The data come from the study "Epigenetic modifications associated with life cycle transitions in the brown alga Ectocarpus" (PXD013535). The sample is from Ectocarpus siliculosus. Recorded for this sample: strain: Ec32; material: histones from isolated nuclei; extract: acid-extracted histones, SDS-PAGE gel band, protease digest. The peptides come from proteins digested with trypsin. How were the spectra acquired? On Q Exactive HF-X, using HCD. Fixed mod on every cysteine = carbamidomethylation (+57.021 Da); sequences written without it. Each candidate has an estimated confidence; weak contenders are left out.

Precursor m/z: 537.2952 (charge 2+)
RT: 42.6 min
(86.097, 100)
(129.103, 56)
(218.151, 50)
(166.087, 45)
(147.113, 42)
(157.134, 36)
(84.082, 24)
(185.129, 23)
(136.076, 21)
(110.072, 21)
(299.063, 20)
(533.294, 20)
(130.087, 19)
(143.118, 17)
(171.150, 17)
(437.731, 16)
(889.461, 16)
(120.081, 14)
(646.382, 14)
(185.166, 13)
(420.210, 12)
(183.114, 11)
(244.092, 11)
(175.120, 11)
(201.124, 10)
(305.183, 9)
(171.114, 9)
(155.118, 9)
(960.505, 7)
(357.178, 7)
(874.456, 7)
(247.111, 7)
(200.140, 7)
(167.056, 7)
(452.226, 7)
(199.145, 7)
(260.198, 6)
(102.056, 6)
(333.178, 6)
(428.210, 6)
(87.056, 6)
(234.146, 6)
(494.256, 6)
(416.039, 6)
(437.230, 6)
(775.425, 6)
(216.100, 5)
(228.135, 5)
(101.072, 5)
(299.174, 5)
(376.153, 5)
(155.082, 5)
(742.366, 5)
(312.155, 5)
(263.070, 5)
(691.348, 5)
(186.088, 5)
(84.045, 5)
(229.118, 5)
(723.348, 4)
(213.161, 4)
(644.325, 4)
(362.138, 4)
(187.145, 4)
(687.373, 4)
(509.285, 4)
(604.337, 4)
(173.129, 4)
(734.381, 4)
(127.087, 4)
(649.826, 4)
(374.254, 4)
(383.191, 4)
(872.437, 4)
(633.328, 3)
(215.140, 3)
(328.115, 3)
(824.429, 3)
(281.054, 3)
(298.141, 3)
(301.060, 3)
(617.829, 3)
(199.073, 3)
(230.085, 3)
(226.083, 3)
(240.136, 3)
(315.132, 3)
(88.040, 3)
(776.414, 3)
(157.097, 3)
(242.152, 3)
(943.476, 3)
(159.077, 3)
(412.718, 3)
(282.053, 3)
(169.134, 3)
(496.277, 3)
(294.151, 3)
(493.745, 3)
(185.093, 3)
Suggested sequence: LANEIIDASK, probability 0.99
PTMs: none | Molecular formula: C46H80N12O17 | Mass error: -0.6 ppm | Matched intensity: 44% | Bonds covered: 9 of 9 | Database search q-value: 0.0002 | Source protein: Ribosomal protein S7 (rps7, D1J726) | Observed mass: 1072.576 Da | Order taken from the database: none
Assignments: 147.113 -> y1 +K; 234.146 -> y2 +S; 305.183 -> y3 +A; 420.210 -> y4 +D; 533.294 -> y5 +I; 646.382 -> y6 +I; 775.425 -> y7 +E; 889.461 -> y8 +N; 960.505 -> y9 +A; 185.129 -> b2 +LA; 299.174 -> b3 +N; 129.103 -> y1-H2O; 130.087 -> y1-NH3; 872.437 -> y8-NH3; 943.476 -> y9-NH3; 157.134 -> a2; 315.132 -> ANE internal; 357.178 -> NEI internal; 84.045 -> immonium E-H2O; 84.082 -> immonium K-NH3; 86.097 -> immonium L/I; 87.056 -> immonium N; 88.040 -> immonium D; 102.056 -> immonium E